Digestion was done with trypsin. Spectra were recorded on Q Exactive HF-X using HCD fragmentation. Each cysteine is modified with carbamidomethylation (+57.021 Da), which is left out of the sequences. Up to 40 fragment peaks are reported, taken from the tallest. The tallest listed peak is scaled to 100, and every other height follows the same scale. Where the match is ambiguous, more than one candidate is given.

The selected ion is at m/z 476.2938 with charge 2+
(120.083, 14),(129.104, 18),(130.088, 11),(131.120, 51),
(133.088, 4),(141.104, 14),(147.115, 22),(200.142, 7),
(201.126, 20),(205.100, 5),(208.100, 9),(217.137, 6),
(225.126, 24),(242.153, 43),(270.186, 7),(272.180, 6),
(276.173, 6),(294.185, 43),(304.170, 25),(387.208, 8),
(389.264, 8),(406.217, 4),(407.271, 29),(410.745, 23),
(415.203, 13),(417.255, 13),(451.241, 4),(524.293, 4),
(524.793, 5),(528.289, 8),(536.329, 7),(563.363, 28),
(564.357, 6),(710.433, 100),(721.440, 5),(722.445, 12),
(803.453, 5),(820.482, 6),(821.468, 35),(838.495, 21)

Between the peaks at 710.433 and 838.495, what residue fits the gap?
Subtraction gives 128.062, which matches the residue mass of glutamine (Q) (128.059).

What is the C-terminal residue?
It is lysine (K).

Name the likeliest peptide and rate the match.
IQFGVLFK
Confidence: 99%
Lower-ranked matches: nothing close

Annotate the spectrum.
710.433: y6, 242.153: b2, 294.185: y2, 821.468: y7-NH3, 407.271: y3, 563.363: y5, 304.170: internal-FGV, 225.126: b2-NH3, 147.115: y1, 838.495: y7, 129.104: y1-H2O, 120.083: immonium F, 417.255: internal-FGVL, 130.088: y1-NH3, 528.289: b5-NH3, 270.186: internal-GVL, 276.173: y2-H2O, 205.100: internal-FG

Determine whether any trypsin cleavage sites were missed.
Count: 0.

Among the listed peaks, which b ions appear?
b2.